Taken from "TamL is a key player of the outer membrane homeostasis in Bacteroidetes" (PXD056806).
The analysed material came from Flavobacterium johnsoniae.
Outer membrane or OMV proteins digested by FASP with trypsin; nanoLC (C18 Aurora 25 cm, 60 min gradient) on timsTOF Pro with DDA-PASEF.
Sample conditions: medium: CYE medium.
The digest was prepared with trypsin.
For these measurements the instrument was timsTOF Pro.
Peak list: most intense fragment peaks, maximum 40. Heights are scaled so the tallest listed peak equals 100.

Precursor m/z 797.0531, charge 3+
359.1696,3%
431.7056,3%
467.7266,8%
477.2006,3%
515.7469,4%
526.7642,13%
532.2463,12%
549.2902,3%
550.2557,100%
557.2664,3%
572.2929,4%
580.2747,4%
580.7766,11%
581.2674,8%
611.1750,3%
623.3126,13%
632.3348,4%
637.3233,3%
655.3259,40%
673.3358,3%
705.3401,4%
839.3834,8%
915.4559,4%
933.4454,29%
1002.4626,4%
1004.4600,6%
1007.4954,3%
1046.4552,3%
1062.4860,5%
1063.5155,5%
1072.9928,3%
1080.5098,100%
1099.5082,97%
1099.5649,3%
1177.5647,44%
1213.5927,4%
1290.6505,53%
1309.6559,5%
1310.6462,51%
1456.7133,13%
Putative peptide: GFTANKNEAFPIPYSEFNNTK
Probability: 0.90
Next best: n/a
Precursor error: -0.5 ppm; Explained intensity: 80%; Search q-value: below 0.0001; Protein: Starch-binding associating with outer membrane (SAMN05444388_101373, A0A1M5GES7); Protein's organism: Flavobacterium johnsoniae
Explained peaks: 359.1696: b4-H2O, 431.7056: b8²⁺, 477.2006: int. PYSE, 532.2463: b10-NH3²⁺, 550.2557: y9²⁺, 580.2747: b11-H2O²⁺, 580.7766: b11-NH3²⁺, 623.3126: y5, 637.3233: b12-NH3²⁺, 655.3259: y11²⁺, 839.3834: y7, 933.4454: b9, 1002.4626: y8, 1062.4860: b10-H2O, 1080.5098: b10, 1099.5082: y9, 1177.5647: b11, 1290.6505: b12, 1309.6559: y11, 1456.7133: y12